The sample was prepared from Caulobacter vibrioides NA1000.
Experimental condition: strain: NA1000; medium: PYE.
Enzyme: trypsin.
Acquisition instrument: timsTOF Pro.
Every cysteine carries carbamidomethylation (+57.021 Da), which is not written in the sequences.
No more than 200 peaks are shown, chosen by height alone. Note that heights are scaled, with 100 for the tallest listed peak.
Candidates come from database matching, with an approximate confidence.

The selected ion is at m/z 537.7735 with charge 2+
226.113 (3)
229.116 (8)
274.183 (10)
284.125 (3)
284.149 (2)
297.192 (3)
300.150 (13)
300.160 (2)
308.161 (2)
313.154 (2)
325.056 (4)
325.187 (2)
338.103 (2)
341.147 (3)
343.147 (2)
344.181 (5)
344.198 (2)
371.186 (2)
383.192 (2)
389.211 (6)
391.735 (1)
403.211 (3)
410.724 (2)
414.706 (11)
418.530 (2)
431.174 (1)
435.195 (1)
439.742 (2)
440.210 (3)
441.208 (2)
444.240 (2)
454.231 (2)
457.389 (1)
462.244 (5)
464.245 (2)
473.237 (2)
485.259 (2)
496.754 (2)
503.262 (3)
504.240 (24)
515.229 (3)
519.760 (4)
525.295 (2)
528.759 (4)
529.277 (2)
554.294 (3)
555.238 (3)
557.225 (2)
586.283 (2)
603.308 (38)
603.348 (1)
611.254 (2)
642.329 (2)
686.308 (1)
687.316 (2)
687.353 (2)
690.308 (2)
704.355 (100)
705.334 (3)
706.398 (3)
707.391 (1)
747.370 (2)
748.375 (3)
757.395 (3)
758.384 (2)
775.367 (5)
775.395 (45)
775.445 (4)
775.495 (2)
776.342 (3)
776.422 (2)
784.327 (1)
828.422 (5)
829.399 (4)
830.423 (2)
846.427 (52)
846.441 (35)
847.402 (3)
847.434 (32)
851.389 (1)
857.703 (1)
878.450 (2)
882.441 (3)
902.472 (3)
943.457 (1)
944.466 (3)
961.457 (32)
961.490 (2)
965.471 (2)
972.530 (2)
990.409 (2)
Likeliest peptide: LDAATVDDVR (firm)
PTMs: none | Formula: C44H75N13O18 | Theoretical neutral mass: 1073.5353 Da | Precursor error: -2.7 ppm | Matched intensity: 66% | Backbone bonds with an ion: 8 of 9 | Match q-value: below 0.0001 | From protein: Peptidase, M16 family (CCNA_03699, A0A0H3CC94) | Protein's organism: Caulobacter vibrioides | Neutral mass: 1073.532 Da | Cleavage: one end was not made by the enzyme
Peaks accounted for: y6 (704.355); y8 (846.427); y7 (775.395); y5 (603.308); y8 isotope (847.434); y9 (961.457); y4 (504.240); y8-H2O++ (414.706); y2 (274.183); b2 (229.116); y3 (389.211); y8-H2O (828.422); y8-NH3 (829.399); parent-H2O++ (528.759); y7-H2O (757.395); b3 (300.160); y5-NH3 (586.283); b4 (371.186); y6-NH3 (687.316); b5-H2O (454.231); y9-H2O (943.457); int(TVDD) (431.174)